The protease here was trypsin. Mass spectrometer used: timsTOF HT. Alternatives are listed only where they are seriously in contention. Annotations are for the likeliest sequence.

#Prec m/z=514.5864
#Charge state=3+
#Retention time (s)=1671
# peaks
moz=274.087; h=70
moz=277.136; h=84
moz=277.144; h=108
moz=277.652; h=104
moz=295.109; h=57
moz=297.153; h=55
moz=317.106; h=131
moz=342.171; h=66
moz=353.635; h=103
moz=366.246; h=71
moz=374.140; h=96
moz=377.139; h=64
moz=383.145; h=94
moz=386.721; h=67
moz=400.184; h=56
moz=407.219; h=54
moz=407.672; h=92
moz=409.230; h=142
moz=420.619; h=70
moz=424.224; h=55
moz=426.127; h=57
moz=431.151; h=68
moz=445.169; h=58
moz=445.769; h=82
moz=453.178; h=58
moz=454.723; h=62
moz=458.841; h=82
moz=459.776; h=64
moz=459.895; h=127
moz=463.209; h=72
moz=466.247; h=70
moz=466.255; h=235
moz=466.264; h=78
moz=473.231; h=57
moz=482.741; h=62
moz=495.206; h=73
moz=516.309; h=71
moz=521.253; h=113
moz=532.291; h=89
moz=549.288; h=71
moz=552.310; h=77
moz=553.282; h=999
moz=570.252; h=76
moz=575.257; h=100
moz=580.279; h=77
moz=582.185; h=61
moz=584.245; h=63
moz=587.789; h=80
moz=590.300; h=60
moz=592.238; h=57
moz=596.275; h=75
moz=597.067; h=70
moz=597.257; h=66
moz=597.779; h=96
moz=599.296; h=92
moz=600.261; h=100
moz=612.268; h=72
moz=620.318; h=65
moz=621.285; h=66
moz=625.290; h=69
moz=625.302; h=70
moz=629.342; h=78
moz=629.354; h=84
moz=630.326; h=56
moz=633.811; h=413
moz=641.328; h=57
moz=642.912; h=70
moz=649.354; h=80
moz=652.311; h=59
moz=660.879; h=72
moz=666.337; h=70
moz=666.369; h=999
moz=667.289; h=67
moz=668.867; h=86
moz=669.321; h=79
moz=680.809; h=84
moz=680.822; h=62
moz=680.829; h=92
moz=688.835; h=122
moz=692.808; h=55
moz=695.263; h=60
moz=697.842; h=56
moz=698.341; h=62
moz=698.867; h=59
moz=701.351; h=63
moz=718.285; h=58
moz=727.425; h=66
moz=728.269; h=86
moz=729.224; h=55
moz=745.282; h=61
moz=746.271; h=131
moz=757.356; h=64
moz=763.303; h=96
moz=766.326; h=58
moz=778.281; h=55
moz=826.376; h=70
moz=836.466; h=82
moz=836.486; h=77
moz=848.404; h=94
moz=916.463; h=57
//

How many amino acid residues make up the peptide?
Length: 14 residues.

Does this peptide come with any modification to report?
None to report.

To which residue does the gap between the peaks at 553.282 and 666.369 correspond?
That is a gap of 113.087, so it matches leucine or isoleucine (L/I) (residue mass 113.084).

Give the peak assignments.
409.230 y3 +PHR, 466.255 y4 +G, 553.282 y5 +S, 277.144 y5++, 666.369 y6 +I, 836.466 y8 +GL, 590.300 y11++ +NDN, 633.811 y12++ +S, 697.842 y13++ +Q, 592.238 b5, 763.303 b7 +NG, 649.354 y6-NH3, 625.302 y12-NH3++, 688.835 y13-H2O++, 745.282 b7-H2O, 746.271 b7-NH3, 400.184 internal DNGL, 431.151 internal SNDN, 445.169 internal QSND, 698.341 y13++ M+1

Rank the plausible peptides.
FQSNDNGLISGPHR
Chance of being right: 99%